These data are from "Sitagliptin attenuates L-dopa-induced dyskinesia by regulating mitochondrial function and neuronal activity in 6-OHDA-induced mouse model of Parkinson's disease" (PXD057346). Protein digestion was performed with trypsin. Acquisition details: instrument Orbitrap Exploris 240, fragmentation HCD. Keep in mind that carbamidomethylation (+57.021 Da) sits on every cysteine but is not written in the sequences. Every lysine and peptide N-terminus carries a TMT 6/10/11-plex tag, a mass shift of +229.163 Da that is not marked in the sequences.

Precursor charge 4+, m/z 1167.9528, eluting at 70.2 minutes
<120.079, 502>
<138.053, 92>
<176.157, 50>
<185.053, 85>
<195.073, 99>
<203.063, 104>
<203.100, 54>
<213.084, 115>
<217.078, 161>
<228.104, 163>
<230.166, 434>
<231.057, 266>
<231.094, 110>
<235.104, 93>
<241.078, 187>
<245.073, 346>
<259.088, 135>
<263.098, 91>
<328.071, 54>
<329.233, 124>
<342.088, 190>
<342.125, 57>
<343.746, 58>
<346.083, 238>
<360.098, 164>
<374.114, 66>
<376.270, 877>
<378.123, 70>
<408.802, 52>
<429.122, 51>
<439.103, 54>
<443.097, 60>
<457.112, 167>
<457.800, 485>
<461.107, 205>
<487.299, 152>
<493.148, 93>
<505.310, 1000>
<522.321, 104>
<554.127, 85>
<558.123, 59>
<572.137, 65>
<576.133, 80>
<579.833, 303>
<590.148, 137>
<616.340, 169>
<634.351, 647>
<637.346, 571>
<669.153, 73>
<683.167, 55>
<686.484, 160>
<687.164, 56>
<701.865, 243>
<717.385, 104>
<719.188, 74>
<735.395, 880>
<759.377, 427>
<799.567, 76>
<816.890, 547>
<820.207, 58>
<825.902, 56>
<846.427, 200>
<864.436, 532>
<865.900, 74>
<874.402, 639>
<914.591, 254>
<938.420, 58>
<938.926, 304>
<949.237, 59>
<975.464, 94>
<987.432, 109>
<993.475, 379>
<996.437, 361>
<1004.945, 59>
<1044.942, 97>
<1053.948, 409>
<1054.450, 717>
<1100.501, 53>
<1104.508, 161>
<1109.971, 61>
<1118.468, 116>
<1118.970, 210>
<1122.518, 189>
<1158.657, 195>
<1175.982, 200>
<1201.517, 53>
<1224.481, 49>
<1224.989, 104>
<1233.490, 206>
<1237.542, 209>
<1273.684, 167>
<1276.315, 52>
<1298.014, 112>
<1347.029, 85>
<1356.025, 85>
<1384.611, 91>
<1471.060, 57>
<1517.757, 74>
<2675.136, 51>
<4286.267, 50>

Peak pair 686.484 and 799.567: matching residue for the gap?
It works out to 113.083, which fits leucine or isoleucine (L/I) (residue mass 113.084).

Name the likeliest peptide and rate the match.
VKLDEDDEDDDEDDEDDEDDDDDDFDEEETEEK
How sure: very high, 99%

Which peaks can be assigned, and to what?
  120.079 F immonium
  203.063 int DD-CO
  203.100 int ET-CO
  213.084 int ET-H2O
  217.078 int DE-CO
  230.166 tag ion
  231.057 int DD
  231.094 int ET
  235.104 int DF-CO
  241.078 int EE-H2O
  245.073 int DE
  259.088 int EE
  263.098 int DF
  329.233 b1
  342.088 int DED-H2O
  343.746 b2++
  346.083 int DDD
  360.098 int DED
  374.114 int DEE
  376.270 y1
  378.123 int DDF
  457.800 b4++
  461.107 int DDDD
  487.299 y2-H2O
  493.148 int DDDF
  505.310 y2
  522.321 b5++
  579.833 b6++
  616.340 y3-H2O
  634.351 y3
  637.346 b7++
  686.484 b2
  701.865 b8++
  717.385 y4-H2O
  735.395 y4
  759.377 b9++
  799.567 b3
  816.890 b10++
  846.427 y5-H2O
  864.436 y5
  874.402 b11++
  914.591 b4
  938.926 b12++
  975.464 y6-H2O
  987.432 b13-H2O++
  993.475 y6
  996.437 b13++
  1044.942 b14-H2O++
  1053.948 b14++
  1054.450 b14++ isotope
  1104.508 y7-H2O
  1118.468 b15++
  1118.970 b15++ isotope
  1122.518 y7
  1158.657 b6
  1175.982 b16++
  1224.481 b17-H2O++
  1224.989 b17-NH3++
  1233.490 b17++
  1237.542 y8
  1273.684 b7
  1298.014 b18++
  1384.611 y9
  1517.757 b9

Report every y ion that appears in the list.
y1, y2, y3, y4, y5, y6, y7, y8 and y9.

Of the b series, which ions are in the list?
b1, b2, b3, b4, b5, b6, b7, b8, b9, b10, b11, b12, b13, b14, b15, b16, b17 and b18.